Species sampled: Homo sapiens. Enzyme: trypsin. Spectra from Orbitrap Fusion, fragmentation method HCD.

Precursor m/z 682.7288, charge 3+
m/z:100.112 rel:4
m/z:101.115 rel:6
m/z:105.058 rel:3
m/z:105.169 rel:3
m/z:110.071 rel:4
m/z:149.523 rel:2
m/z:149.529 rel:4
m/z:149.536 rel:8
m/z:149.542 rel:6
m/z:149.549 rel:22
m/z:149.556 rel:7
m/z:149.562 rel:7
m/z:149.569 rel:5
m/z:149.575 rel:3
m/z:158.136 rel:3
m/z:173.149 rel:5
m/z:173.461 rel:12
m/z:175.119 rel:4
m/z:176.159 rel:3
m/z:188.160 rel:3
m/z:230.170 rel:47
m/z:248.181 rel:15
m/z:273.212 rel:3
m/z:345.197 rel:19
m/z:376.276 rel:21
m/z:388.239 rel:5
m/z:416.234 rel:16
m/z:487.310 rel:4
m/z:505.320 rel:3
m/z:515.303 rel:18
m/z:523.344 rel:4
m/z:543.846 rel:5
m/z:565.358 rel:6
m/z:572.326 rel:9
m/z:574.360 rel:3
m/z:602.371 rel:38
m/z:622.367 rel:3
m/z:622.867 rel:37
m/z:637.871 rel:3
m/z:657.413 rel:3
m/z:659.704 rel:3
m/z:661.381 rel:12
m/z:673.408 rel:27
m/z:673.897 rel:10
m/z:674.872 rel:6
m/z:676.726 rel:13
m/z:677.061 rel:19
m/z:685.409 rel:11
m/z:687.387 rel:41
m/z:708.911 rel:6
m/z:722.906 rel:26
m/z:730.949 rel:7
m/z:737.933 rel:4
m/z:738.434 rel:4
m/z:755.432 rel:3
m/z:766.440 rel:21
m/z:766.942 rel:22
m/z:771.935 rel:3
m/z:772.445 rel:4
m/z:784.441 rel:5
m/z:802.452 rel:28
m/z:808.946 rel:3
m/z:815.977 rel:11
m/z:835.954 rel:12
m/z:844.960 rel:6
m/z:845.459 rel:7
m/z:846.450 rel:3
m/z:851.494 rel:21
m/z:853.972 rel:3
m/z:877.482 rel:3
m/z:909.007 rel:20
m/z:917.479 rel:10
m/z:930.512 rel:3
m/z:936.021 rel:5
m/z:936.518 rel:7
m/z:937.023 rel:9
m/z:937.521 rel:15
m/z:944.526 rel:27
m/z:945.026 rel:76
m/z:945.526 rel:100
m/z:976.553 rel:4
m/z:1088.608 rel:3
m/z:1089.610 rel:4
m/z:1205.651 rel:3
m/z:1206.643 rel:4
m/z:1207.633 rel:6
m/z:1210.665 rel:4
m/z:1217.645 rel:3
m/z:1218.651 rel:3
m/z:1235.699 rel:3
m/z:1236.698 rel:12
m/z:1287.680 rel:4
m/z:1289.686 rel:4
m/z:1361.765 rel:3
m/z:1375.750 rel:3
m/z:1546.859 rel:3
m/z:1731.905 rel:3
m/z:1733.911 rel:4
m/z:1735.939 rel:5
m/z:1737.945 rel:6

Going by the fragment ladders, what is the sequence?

The precursor m/z of 682.7288 at charge 3+ translates to a neutral mass of 2045.165 Da.

The y-ion series, read from the C-terminus, with a start of 19.018 (water plus a proton):
y1 376.276: +357.258 = K(+229.16)
y2 505.320: +129.044 = E
y3 602.371: +97.051 = P
y4 673.408: +71.037 = A
y5 802.452: +129.044 = E
y6 917.479: +115.027 = D
y8 1361.765: +444.286 = a gap (could be K(+229.16) + S, in either order)
Beyond the last y ion, up to the whole peptide (MH+): 684.41 = an unassigned stretch

Reading from the N-terminal end, the b series starts at a proton (1.007):
b1 345.197: +344.190 = D with the terminal +229.16
b2 416.234: +71.037 = A
b3 515.303: +99.069 = V
b4 572.326: +57.023 = G
b5 685.409: +113.083 = L/I
b6 772.445: +87.036 = S

From b 772.445, y 917.479 and the neutral mass: 357.26 = K(+229.16)

With a calculated mass of 2045.161 Da, [TMT6plex]-DAVGLSK[TMT6plex]DEAPEK[TMT6plex] is the matched peptide. Note that the steps do not separate L from I.

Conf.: 99%
Ions assigned: cleaved tag at 230.170 | b(1) at 345.197 | y(1) at 376.276 | a(2) at 388.239 | b(2) at 416.234 | a(3) at 487.310 | y(2) at 505.320 | b(3) at 515.303 | b(7)++ at 565.358 | b(4) at 572.326 | y(3) at 602.371 | b(8)++ at 622.867 | y(7)++ at 637.871 | a(5) at 657.413 | y(4) at 673.408 | precursor-H2O+++ at 676.726 | precursor-H2O+++ isotope at 677.061 | b(5) at 685.409 | b(9)++ at 687.387 | b(10)++ at 722.906 | y(9)++ at 737.933 | y(9)++ isotope at 738.434 | y(10)++ at 766.440 | y(10)++ isotope at 766.942 | b(6) at 772.445 | y(5)-H2O at 784.441 | y(5) at 802.452 | y(11)++ at 815.977 | b(12)++ at 835.954 | y(12)++ at 851.494 | y(6) at 917.479 | y(8) at 1361.765